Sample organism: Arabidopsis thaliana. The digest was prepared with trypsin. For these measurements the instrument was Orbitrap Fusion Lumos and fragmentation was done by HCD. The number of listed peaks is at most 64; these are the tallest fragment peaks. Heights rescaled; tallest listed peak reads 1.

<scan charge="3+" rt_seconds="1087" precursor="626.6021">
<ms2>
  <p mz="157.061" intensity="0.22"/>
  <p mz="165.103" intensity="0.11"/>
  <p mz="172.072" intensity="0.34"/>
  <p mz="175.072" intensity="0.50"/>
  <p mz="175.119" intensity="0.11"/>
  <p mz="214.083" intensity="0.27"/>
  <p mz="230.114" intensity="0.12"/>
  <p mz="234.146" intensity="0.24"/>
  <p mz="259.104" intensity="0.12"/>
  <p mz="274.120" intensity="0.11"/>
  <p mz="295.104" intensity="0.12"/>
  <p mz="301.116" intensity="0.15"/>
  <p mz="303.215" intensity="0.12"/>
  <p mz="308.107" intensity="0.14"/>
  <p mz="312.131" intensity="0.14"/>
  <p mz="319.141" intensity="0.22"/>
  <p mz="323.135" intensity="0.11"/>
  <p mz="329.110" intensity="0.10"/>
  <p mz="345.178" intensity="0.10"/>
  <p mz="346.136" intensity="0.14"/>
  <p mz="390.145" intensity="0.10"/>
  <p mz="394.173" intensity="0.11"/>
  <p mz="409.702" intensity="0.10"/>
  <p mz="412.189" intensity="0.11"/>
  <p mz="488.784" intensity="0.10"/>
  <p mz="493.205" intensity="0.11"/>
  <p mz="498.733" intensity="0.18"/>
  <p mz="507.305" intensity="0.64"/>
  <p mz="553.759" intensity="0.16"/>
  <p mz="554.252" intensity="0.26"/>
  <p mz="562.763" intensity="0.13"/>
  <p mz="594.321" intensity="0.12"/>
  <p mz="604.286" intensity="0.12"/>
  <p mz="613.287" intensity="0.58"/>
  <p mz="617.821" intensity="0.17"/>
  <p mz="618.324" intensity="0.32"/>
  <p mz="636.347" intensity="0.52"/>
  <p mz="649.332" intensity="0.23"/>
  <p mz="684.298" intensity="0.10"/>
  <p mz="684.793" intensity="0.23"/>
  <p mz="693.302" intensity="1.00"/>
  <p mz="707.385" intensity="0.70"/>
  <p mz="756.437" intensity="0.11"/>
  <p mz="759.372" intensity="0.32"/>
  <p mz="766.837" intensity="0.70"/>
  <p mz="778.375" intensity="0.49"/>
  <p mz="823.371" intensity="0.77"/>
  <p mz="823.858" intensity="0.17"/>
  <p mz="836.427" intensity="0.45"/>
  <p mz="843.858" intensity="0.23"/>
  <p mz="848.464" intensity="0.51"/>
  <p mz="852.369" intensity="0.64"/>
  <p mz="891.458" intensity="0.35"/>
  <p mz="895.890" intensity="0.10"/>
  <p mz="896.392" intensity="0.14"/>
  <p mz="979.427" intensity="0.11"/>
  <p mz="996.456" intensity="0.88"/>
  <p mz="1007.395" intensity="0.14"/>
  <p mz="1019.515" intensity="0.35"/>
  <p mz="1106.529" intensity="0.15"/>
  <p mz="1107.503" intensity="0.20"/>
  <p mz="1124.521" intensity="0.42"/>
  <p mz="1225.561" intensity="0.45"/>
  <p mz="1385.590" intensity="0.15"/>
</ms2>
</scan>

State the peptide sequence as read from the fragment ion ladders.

From precursor m/z 626.6021 and charge 3+, the neutral mass comes to 1876.784 Da.

From the C-terminus, the y series, with water plus one proton (19.018) as its origin:
y2 303.215: +284.197 = a gap (could be K + R, in either order)
y4 507.305: +204.090 = a gap (could be F + G, in either order)
y5 636.347: +129.042 = E
y6 707.385: +71.038 = A
y7 836.427: +129.042 = E
y8 996.456: +160.029 = C(+57.02)
y9 1124.521: +128.065 = Q
y10 1225.561: +101.040 = T
y11 1385.590: +160.029 = C(+57.02)
Beyond the last y ion, up to the whole peptide (MH+): 492.20 = an unread stretch

b ladder (N-terminus first), start = proton (1.007):
b2 175.072: +174.065 = perhaps S + S
b4 346.136: +171.064 = a gap (could be G + N, in either order)
b5 493.205: +147.069 = F

Combined: [174.065 Da][171.064 Da]FC[+57.0215]TQC[+57.0215]EAE[204.090 Da][284.197 Da]. These steps give only the mass of each gap.

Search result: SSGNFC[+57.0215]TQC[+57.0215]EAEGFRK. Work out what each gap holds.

174.065: SS, 174.064 by calculation
171.064: GN, 171.064 by calculation
204.090: GF, 204.090 by calculation
284.197: RK, 284.196 by calculation
The peptide's calculated mass is 1876.783 Da.

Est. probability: 99%
Fragment matches:
* 303.215 = y2
* 507.305 = y4
* 636.347 = y5
* 707.385 = y6
* 836.427 = y7
* 996.456 = y8
* 498.733 = y8 2+
* 1124.521 = y9
* 562.763 = y9 2+
* 1225.561 = y10
* 613.287 = y10 2+
* 1385.590 = y11
* 693.302 = y11 2+
* 766.837 = y12 2+
* 823.858 = y13 2+
* 852.369 = y14 2+
* 895.890 = y15 2+
* 175.072 = b2
* 346.136 = b4
* 493.205 = b5
* 979.427 = y8-NH3
* 553.759 = y9-H2O 2+
* 554.252 = y9-NH3 2+
* 604.286 = y10-H2O 2+
* 684.298 = y11-H2O 2+
* 684.793 = y11-NH3 2+
* 843.858 = y14-NH3 2+
* 157.061 = b2-H2O
* 214.083 = b3-H2O
* 329.110 = b4-NH3
* 172.072 = internal-GN
* 230.114 = internal-TQ
* 259.104 = internal-SGN
* 308.107 = internal-FC[+57.0215]
* 319.141 = internal-GNF
* 390.145 = internal-C[+57.0215]TQ
* 896.392 = y15 2+ isotope